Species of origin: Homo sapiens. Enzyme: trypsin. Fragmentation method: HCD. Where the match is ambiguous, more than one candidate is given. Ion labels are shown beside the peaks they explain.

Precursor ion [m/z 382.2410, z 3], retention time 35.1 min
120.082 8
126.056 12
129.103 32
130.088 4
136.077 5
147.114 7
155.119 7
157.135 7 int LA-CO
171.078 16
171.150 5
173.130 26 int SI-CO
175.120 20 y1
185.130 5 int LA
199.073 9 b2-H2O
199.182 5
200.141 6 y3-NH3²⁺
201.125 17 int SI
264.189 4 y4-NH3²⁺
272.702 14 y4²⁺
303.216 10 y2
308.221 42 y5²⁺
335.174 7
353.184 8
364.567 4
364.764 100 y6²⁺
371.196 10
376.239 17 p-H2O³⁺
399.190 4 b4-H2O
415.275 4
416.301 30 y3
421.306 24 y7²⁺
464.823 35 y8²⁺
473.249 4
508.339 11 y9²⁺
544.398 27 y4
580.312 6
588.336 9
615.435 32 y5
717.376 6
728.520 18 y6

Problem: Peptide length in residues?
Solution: 10 residues in total.

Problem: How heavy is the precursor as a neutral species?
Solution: Neutral mass = 3 × (m/z − 1.00728) = 1143.701 Da.

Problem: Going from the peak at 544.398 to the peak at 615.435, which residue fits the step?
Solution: The step is 71.037; alanine (A) has residue mass 71.037 and matches it.

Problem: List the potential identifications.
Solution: ESSILAKLKR [99%]

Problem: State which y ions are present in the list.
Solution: y1, y2, y3, y4, y5, y6, y7, y8 and y9.